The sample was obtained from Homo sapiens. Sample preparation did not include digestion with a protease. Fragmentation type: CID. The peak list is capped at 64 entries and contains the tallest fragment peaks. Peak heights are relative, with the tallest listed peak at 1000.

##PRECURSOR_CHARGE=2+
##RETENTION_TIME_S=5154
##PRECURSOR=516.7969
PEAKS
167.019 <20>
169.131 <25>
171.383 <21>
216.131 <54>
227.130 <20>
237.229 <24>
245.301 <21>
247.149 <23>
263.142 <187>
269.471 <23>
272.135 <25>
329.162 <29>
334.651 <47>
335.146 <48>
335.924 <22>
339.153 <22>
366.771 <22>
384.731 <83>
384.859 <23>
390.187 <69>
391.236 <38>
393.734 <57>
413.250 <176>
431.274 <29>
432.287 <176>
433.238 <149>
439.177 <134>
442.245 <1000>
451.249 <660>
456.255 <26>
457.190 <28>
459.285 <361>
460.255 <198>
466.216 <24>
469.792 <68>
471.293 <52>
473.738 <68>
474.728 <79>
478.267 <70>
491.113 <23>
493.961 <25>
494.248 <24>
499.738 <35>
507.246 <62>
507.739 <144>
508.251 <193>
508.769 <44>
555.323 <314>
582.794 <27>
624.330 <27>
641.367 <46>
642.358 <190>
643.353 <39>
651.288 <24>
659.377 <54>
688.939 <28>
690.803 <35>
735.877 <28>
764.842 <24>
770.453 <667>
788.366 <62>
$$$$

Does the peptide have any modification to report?
No, none.

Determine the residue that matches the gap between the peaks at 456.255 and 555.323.
The difference is 99.068, which corresponds to valine (V), residue mass 99.068.

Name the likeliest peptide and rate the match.
DRLAVSKML
P(correct): 99%

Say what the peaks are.
ion	m/z
y2+	263.142
y3+	391.236
y4+	478.267
y8++	459.285
b2+	272.135
b4+	456.255
b5+	555.323
b6+	642.358
b7+	770.453
b8++	451.249
y4-H2O+	460.255
b8-H2O++	442.245

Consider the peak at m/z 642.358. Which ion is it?
At m/z 642.358 the ion is b6+, which denotes the first 6 residues (DRLAVS), charge 1+.